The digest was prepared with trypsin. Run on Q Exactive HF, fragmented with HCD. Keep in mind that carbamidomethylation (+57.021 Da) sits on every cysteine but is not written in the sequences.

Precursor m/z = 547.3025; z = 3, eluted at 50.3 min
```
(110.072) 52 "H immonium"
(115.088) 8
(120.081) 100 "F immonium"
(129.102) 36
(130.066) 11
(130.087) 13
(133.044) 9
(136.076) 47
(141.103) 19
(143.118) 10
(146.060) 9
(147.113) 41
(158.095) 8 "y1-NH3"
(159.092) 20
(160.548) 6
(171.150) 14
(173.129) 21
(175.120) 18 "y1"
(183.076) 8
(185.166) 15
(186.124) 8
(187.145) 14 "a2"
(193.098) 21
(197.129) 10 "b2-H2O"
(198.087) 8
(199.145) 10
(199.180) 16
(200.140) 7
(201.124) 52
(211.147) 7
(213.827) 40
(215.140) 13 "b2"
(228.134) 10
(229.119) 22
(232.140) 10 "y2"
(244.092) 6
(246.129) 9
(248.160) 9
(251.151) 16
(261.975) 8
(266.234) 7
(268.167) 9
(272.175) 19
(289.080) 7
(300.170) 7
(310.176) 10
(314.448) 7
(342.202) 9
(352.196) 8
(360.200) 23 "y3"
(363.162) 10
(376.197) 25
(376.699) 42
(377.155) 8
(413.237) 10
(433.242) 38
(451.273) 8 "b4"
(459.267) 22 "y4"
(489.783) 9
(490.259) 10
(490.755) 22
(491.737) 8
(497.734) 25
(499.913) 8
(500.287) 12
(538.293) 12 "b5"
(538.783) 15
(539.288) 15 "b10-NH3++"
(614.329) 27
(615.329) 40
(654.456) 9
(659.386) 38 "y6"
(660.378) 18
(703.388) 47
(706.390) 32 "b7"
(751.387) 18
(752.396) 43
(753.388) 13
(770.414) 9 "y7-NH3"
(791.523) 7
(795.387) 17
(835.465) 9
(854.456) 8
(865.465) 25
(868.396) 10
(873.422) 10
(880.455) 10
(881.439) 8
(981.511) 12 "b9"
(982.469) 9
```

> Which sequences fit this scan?
1) TLVHSPAFQLSVQGR (confidence 99%)